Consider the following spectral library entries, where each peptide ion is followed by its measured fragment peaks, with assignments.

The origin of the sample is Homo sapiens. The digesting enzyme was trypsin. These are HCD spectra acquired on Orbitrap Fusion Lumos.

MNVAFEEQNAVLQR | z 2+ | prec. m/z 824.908
136.076 / 33
141.102 / 6
175.119 / 17 <y1>
183.113 / 6
201.123 / 71
217.082 / 6
229.118 / 20
240.134 / 7
244.093 / 12
246.091 / 60 <b2>
282.145 / 12
303.178 / 9 <y2>
345.159 / 34 <b3>
407.157 / 6
416.196 / 12 <b4>
416.262 / 25 <y3>
515.331 / 9 <y4>
558.127 / 8
558.181 / 6
560.278 / 12
586.368 / 7 <y5>
619.404 / 8
619.466 / 6
635.386 / 7
648.708 / 12
649.280 / 6
657.883 / 7
690.540 / 7
700.410 / 11 <y6>
710.515 / 6
714.202 / 7
715.680 / 8
718.553 / 12
731.323 / 6
751.269 / 5
752.179 / 10
756.117 / 6
761.338 / 6
765.777 / 6
775.139 / 6
780.088 / 8
792.283 / 21
828.470 / 18 <y7>
834.924 / 10
863.410 / 6
957.511 / 28 <y8>
958.516 / 33 <y8 13C>
959.435 / 7
965.456 / 10
977.456 / 6
1023.430 / 8
1069.540 / 8
1086.553 / 33 <y9>
1087.557 / 60
1088.476 / 18
1094.521 / 6
1233.623 / 35 <y10>
1234.626 / 100
1251.540 / 9
1294.611 / 6
1304.659 / 25 <y11>
1305.662 / 93
1404.729 / 19
1529.744 / 6
Certainty: very high

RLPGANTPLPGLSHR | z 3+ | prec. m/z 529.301
136.075 / 17
173.128 / 2
175.119 / 5 <y1>
183.149 / 5 <int(LP-CO)>
211.144 / 3 <int(LP)>
261.087 / 3
270.193 / 3 <b2>
278.113 / 5
305.177 / 2 <b6++>
321.177 / 3
332.699 / 4
333.190 / 2
333.688 / 40 <y6++>
341.703 / 2
346.695 / 15 <b7-H2O++>
355.701 / 16 <b7++>
364.718 / 2
381.718 / 2 <y7-NH3++>
390.229 / 2 <y7++>
395.221 / 7 <b8-H2O++>
399.209 / 3 <y3>
404.226 / 2 <b8++>
406.172 / 2
424.266 / 3 <b4>
444.719 / 5
468.212 / 4
476.719 / 6
495.303 / 7 <b5>
512.188 / 2
512.293 / 3 <y4>
515.226 / 7
520.289 / 13
520.739 / 3
560.279 / 7
569.315 / 11 <y5>
581.296 / 7
582.335 / 4
588.335 / 3
609.346 / 18 <b6>
615.358 / 2
616.360 / 3
649.343 / 2 <y6-NH3>
652.333 / 12
655.752 / 3
666.368 / 100 <y6>
682.398 / 6 <a7>
692.383 / 11 <b7-H2O>
693.846 / 5
695.419 / 7
710.393 / 34 <b7>
720.274 / 3
728.429 / 8
745.402 / 6
763.371 / 4
779.451 / 6 <y7>
780.391 / 11
800.396 / 3
830.435 / 2
858.484 / 8
876.504 / 30 <y8>
891.495 / 3
892.534 / 10 <a9>
894.435 / 5
920.530 / 18 <b9>
Certainty: very high

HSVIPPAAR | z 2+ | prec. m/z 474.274
102.055 / 4
110.071 / 45 <H immonium>
120.080 / 5
128.107 / 10
129.102 / 9
131.118 / 9
136.075 / 20
147.112 / 6
173.128 / 36
175.118 / 10 <y1>
181.531 / 8
201.123 / 23
209.103 / 5
218.150 / 7
225.098 / 29 <b2>
225.123 / 5
237.123 / 13
242.149 / 8
276.145 / 6
306.155 / 5 <b3-H2O>
324.166 / 16 <b3>
355.208 / 12
368.156 / 4
370.207 / 7
374.684 / 14
386.238 / 6
408.205 / 4
408.705 / 18
425.208 / 6
437.250 / 10 <b4>
439.194 / 5
465.268 / 41 <prec-H2O++>
484.251 / 12
494.271 / 12 <y5-NH3>
503.226 / 4
503.270 / 5
511.298 / 50 <y5>
512.866 / 7
513.067 / 4
530.273 / 4
531.220 / 6
585.298 / 40
591.330 / 7
602.256 / 13
624.382 / 23 <y6>
629.567 / 9
629.819 / 6
632.268 / 5
651.577 / 4
703.306 / 7
705.352 / 27
706.354 / 65
721.316 / 4
723.450 / 44 <y7>
730.348 / 8
733.351 / 6
739.410 / 6
748.361 / 100
810.482 / 59 <y8>
817.385 / 11
820.468 / 15
834.408 / 14
849.409 / 63
859.392 / 6
Certainty: very high

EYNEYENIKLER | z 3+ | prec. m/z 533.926
136.075 / 50 <Y immonium>
173.055 / 8
175.119 / 20 <y1>
202.086 / 8
211.144 / 9
216.098 / 11 <int(NE-CO)>
226.082 / 11 <int(NE-H2O)>
232.093 / 6
242.077 / 16
244.093 / 25 <int(NE)>
247.107 / 100
256.165 / 37
260.088 / 12
265.118 / 64 <a2>
275.103 / 21 <b2-H2O>
293.113 / 16 <b2>
304.161 / 11 <y2>
313.114 / 11
344.124 / 14
345.224 / 12
386.737 / 28 <y6++>
389.146 / 29 <b3-H2O>
390.129 / 6 <b3-NH3>
407.156 / 13 <b3>
417.246 / 37 <y3>
424.551 / 26
425.208 / 9
442.254 / 32 <y7-H2O++>
451.259 / 50 <y7++>
456.250 / 12
460.251 / 14
472.288 / 9
518.188 / 11 <b4-H2O>
543.278 / 8
545.341 / 43 <y4>
554.330 / 21
573.336 / 14
588.307 / 58 <y9-H2O++>
589.294 / 35
597.312 / 47 <y9++>
602.304 / 10
611.351 / 32
618.220 / 10
636.323 / 12
636.817 / 26
645.820 / 35 <y10-NH3++>
650.813 / 10
654.333 / 74 <y10++>
658.424 / 15 <y5>
659.818 / 14
688.362 / 12
697.351 / 12
698.383 / 88
736.363 / 70
755.442 / 8 <y6-NH3>
772.467 / 37 <y6>
789.409 / 10
807.399 / 33
810.436 / 6
811.466 / 40
883.497 / 6 <y7-H2O>
901.510 / 34 <y7>
924.551 / 7
1064.573 / 28 <y8>
Certainty: very high

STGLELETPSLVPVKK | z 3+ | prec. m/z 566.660
143.081 / 16
143.117 / 15
147.112 / 11 <y1>
161.091 / 29 <a2>
171.076 / 8 <b2-H2O>
171.112 / 19
177.112 / 5
185.091 / 5 <int(PS)>
185.164 / 6 <int(LV-CO)>
189.086 / 28 <b2>
193.097 / 6
197.128 / 5 <int(VP)>
213.159 / 6 <int(LV)>
215.138 / 9 <int(LE-CO)>
228.097 / 13 <b3-H2O>
243.133 / 12 <int(LE)>
246.108 / 11 <b3>
270.181 / 11
275.207 / 9 <y2>
300.155 / 16 <int(GLE)>
325.223 / 10 <int(PVK)>
331.197 / 8 <a4>
344.181 / 5 <int(LET)>
359.192 / 6 <b4>
397.243 / 5 <int(PSLV)>
413.240 / 6 <int(GLEL)>
434.286 / 56 <y8++>
455.215 / 5
470.224 / 5 <b5-H2O>
471.328 / 70 <y4>
484.810 / 16 <y9++>
488.235 / 7 <b5>
514.286 / 5
542.281 / 6
549.336 / 13 <y10++>
570.397 / 16 <y5>
605.873 / 10 <y11++>
637.286 / 8
661.390 / 10 <y12-H2O++>
665.812 / 6
670.395 / 19 <y12++>
683.481 / 10 <y6>
686.373 / 6
694.339 / 8
726.934 / 6 <y13++>
730.361 / 7 <b7>
739.350 / 8
746.442 / 15 <y14-H2O++>
750.369 / 28
755.447 / 43 <y14++>
770.513 / 20 <y7>
784.404 / 4
786.394 / 7
795.387 / 5
799.453 / 5
831.409 / 5 <b8>
849.554 / 5 <y8-H2O>
863.453 / 30
867.565 / 100 <y8>
962.521 / 17
968.614 / 33 <y9>
1039.564 / 7
1097.655 / 28 <y10>
1210.744 / 9 <y11>
Certainty: very high